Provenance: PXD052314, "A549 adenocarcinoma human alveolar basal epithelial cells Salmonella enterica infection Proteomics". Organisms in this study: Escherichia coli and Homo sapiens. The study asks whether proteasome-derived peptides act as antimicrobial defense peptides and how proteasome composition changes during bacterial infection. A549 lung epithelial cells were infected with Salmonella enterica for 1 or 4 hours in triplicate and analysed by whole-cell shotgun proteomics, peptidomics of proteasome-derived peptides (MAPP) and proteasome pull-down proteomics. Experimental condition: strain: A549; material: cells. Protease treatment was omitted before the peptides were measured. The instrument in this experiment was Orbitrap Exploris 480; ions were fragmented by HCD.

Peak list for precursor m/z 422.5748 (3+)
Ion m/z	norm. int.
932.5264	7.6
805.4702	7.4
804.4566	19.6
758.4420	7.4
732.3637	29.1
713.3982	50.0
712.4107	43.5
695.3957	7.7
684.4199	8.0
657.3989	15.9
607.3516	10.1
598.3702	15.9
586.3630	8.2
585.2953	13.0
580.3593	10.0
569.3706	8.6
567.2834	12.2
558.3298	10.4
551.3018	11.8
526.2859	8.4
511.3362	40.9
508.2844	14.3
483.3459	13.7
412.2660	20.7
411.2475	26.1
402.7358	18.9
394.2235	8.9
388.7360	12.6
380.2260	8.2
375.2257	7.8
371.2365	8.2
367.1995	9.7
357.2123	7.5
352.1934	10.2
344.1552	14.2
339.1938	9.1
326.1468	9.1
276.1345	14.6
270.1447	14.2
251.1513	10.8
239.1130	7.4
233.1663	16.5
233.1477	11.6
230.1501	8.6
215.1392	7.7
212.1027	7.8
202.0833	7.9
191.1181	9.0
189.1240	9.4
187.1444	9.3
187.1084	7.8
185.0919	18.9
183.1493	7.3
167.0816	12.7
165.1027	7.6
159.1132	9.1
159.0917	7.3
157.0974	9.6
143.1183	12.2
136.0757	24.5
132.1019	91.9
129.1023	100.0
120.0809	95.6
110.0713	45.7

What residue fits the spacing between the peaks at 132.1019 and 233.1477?
The match is threonine (T): gap 101.0458, residue mass 101.0477.

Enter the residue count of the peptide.
A total of 11 residues.

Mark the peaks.
y1 +I	132.10
y2 +T	233.15
b2 +KT	230.15
b5 +KVE	586.36
b6 +A	657.40
b7 +F	804.46
b7^2+	402.74
b8 +Q	932.53
y2-18	215.14
b7-17^2+	394.22
b9-18^2+	508.28
internal-KVE	357.21
imm. F	120.08

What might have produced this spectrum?
KTKVEAFQTTI
Conf.: 99%

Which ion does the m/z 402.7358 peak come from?
What appears at m/z 402.7358 is b7^2+, namely the first 7 residues (KTKVEAF), charge 2+.

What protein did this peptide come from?
Proteasome activator complex subunit 2 (PSME2, Q9UL46, Homo sapiens), residues 154 to 164.

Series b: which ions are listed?
b2, b5, b6, b7 and b8.

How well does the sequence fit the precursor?
m/z (calc) = 422.5748; error = -0.1 ppm.